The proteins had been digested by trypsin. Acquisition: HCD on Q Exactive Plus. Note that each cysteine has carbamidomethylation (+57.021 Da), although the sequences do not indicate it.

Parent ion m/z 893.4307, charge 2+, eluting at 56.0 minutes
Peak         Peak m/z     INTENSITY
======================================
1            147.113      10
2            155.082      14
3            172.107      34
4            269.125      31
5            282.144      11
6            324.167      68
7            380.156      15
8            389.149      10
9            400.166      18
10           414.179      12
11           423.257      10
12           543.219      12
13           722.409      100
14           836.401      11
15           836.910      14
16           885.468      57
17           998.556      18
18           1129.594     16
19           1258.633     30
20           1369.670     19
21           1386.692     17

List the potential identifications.
GGPGMQEMLYPTTYLK
Assignment confidence: 99%

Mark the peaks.
147.11 y1, 155.08 GP internal, 269.13 b4, 389.15 MQE internal, 400.17 b5, 414.18 PGMQ internal, 423.26 y3, 543.22 PGMQE internal, 722.41 y6, 836.40 y14++, 836.91 y14++ iso1, 885.47 y7, 998.56 y8, 1129.59 y9, 1258.63 y10, 1369.67 y11-NH3, 1386.69 y11

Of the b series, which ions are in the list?
b4 and b5.

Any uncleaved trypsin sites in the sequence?
No, none.

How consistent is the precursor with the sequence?
Compared with the calculated m/z (893.4311), the error amounts to -0.5 ppm.